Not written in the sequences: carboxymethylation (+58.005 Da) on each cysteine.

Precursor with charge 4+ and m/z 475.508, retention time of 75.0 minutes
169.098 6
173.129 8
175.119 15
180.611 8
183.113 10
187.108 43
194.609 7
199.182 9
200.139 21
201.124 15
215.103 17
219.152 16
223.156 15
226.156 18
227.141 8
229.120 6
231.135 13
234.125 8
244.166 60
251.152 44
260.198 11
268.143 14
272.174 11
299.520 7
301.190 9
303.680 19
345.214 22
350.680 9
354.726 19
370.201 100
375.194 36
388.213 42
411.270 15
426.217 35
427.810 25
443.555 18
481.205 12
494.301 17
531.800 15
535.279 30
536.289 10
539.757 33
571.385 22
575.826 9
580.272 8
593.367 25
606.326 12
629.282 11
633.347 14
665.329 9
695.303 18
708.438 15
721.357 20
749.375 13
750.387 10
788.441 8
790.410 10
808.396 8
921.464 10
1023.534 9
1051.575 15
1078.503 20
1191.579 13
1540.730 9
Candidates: {"HLHFVDVDDLHIITPK": "99%"}
Modifications: none | Monoisotopic mass: 1898.0050 Da | Explained intensity: 63% | Precursor neutral mass: 1898.003 Da | Residues the ladder does not order: H1-L2, P15-K16
Fragment annotation:
244.166 y2+
345.214 y3+
571.385 y5+
708.438 y6+
354.726 y6++
411.270 y7++
1051.575 y9+
575.826 y10++
633.347 y11++
251.152 b2+
388.213 b3+
194.609 b3++
535.279 b4+
268.143 b4++
749.375 b6+
375.194 b6++
1078.503 b9+
539.757 b9++
1191.579 b10+
443.555 b11+++
721.357 b12++
226.156 y2-H2O+
227.141 y2-NH3+
370.201 b3-H2O+
223.156 a2+
187.108 int(VD-CO)
201.124 int(DL-CO)
215.103 int(VD)
229.120 int(DL)
481.205 int(DDLH)

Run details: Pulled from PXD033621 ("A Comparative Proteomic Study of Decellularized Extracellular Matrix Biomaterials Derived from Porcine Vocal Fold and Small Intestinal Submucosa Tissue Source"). Species: Sus scrofa. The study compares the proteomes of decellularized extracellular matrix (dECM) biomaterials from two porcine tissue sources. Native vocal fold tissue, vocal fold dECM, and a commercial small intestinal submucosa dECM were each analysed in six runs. Conditions of this sample: material: vocal fold; treatment: decellularized. Protein digestion was performed with trypsin. Instrument used: Orbitrap Fusion.